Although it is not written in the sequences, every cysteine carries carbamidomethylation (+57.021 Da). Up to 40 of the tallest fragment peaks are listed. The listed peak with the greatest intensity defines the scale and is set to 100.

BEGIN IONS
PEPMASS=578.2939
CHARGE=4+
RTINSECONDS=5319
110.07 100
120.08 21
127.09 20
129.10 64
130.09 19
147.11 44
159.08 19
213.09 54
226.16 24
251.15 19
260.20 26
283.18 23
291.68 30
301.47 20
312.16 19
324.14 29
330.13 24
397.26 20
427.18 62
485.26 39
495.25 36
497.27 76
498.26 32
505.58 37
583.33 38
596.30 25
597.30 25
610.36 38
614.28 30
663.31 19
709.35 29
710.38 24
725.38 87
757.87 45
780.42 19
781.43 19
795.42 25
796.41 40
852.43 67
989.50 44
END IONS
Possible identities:
1) GPKVDIDAPDVDVHGPDWHLK - 0.99
Mods: none | Theoretical neutral mass: 2309.1440 Da | Bonds covered: 13 of 20 | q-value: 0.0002
Explained peaks:
y1	147.11
y2	260.20
y3	397.26
y4	583.33
y6	795.42
y7	852.43
y8	989.50
y8^2+	495.25
y12^2+	709.35
y13^2+	757.87
y13^3+	505.58
b3	283.18
b5	497.27
b6	610.36
b7	725.38
b8	796.41
y1-H2O	129.10
y1-NH3	130.09
a2	127.09
internal-PD	213.09
internal-PK	226.16
internal-HL	251.15
internal-PDV	312.16
internal-WH	324.14
internal-DVD	330.13
internal-PDVD	427.18
internal-PDVDVH	663.31
H immonium	110.07

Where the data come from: In terms of species, the sample is from Sus scrofa domesticus. Digest: trypsin. Fragment spectra were generated by HCD and measured on Q Exactive HF.